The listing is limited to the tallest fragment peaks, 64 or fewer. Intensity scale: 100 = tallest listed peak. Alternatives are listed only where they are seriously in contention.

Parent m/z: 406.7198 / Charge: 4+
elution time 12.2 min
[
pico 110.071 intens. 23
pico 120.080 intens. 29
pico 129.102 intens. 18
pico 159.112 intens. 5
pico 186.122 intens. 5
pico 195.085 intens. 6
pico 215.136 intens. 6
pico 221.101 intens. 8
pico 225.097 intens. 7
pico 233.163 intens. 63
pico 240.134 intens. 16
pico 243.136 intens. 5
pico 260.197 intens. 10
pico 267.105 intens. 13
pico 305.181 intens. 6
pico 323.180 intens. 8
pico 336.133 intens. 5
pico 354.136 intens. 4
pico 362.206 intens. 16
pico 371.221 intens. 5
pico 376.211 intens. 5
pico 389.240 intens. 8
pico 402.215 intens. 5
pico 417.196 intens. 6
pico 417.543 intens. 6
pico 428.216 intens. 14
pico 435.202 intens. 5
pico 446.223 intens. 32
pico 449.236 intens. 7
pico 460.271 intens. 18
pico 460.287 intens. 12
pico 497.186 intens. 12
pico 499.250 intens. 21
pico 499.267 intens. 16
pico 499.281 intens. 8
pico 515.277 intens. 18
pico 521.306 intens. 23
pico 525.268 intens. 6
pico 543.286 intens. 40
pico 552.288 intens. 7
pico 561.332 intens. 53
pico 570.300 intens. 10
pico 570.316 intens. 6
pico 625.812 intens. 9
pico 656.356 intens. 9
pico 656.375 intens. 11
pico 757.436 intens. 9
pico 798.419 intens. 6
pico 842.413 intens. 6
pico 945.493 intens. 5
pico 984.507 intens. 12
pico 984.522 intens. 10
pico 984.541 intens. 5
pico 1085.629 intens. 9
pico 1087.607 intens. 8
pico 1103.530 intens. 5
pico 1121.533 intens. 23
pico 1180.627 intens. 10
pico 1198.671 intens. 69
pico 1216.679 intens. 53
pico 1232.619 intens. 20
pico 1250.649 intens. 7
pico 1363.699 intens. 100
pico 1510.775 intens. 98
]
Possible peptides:
  LFIEHSVEVAHGKAS - secure, 99%
Formula: C73H114N20O22 | Calculated monoisotopic mass: 1622.8417 Da | Mass error: +5.2 ppm | Share of listed intensity explained: 47% | Bonds covered: 10 of 14 | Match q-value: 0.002 | Protein: Lysosomal-associated transmembrane protein 5 (LAPTM5, Q13571) | Species: Homo sapiens | Stretches of unproven order: E4-H5, E8-V9, K13-S15
Fragment annotation: 110.071 = H immonium | 120.080 = F immonium | 186.122 = internal GK | 195.085 = internal HG | 215.136 = internal IE-CO | 225.097 = internal HS | 233.163 = a2 | 243.136 = internal IE | 267.105 = internal EH | 305.181 = y3 | 323.180 = internal HGK | 336.133 = internal EHS-H2O | 354.136 = internal EHS | 362.206 = y4 | 402.215 = prec-H2O 4+ | 417.543 = y12 3+ | 449.236 = y9 2+ | 499.267 = y5 | 552.288 = y6-H2O | 570.300 = y6 | 625.812 = y12 2+ | 798.419 = y8 | 984.507 = y10 | 1103.530 = y11-H2O | 1232.619 = y12-H2O | 1250.649 = y12 | 1363.699 = y13 | 1510.775 = y14

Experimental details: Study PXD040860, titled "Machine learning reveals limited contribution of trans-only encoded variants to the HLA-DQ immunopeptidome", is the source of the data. This one is from Homo sapiens. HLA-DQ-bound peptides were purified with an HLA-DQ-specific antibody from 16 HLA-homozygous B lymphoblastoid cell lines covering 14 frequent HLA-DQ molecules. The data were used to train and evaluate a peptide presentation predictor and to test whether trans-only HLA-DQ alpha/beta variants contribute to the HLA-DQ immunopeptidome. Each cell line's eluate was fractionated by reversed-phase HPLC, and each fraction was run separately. Conditions of this sample: run type: fraction series; strain: IHW09075; material: HLA-homozygous B lymphoblastoid cells; medium: RPMI with 15% fetal bovine serum and sodium pyruvate; extract: HLA-DQ-bound peptides (SPVL3 antibody affinity eluate); fraction: RP-HPLC fraction 18. No enzymatic digestion preceded the measurement of these peptides. Mass spectrometer: TripleTOF 5600.